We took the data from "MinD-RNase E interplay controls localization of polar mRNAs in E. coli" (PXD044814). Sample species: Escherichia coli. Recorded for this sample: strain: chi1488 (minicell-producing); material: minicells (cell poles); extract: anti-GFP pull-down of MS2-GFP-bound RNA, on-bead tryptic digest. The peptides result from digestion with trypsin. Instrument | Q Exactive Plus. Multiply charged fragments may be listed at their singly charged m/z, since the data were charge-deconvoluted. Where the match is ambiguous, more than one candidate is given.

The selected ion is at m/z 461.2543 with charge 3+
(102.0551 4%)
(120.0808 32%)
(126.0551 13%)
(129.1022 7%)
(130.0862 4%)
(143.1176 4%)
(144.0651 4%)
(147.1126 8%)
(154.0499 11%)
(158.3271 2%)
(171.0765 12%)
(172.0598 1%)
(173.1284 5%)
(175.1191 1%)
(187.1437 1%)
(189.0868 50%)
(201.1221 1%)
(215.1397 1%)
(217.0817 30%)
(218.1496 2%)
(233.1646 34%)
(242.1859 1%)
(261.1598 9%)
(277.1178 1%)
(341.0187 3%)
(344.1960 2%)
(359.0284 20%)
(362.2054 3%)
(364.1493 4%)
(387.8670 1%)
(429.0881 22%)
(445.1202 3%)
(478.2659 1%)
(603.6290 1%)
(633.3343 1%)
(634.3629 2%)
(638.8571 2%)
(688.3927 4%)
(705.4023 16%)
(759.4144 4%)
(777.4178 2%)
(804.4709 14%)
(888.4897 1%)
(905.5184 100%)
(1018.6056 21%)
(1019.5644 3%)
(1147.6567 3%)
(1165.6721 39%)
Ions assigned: y8 905.5184; a2 189.0868; y10 1165.6721; int. FI-CO 233.1646; imm F 120.0808; b2 217.0817; y9 1018.6056; y6 705.4023; y7 804.4709; int. FI 261.1598; y1 147.1126; y1-H2O 129.1022; y1-NH3 130.0862; b3 364.1493; imm E 102.0551; y10-H2O 1147.6567; int. FIT 362.2054; y5 634.3629; y2 218.1496; int. FIT-H2O 344.1960; y11-H2O^2 638.8571; int. EF 277.1178; y4 478.2659; y8-NH3 888.4897; int. IT-CO 187.1437; y2-NH3 201.1221; int. IT 215.1397
Assignment: SEFITVARPYAK, probability 99%
Chemical formula: C64H100N16O18; Precursor error: +0.7 ppm; Share of listed intensity explained: 77%; Protein's organism: Escherichia coli; Measured neutral mass: 1380.741 Da; Order taken from the database: S1-E2, P9-Y10